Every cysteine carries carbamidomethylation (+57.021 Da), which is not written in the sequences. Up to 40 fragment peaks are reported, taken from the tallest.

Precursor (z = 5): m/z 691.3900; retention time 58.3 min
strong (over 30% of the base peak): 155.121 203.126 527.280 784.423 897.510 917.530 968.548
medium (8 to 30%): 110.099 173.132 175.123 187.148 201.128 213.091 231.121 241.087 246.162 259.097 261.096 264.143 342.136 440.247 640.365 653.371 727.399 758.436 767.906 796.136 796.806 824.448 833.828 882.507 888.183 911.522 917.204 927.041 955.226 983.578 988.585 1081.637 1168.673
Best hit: [Acetyl]-LAGKVAEVKKNGRISLVLGGDHSLAIGSISGHAR
Assignment confidence: 60%
Precursor neutral mass: 3451.914 Da
Peak annotations: 175.123 y1, 246.162 y2, 264.143 y5²⁺, 440.247 y9-H2O²⁺, 527.280 y5, 640.365 y6, 653.371 y13²⁺, 727.399 y7, 758.436 y23³⁺, 767.906 y16²⁺, 784.423 y8, 824.448 y17²⁺, 897.510 y9, 968.548 y10, 1081.637 y11, 1168.673 y12

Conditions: The specimen is from Homo sapiens. Fragmented by HCD.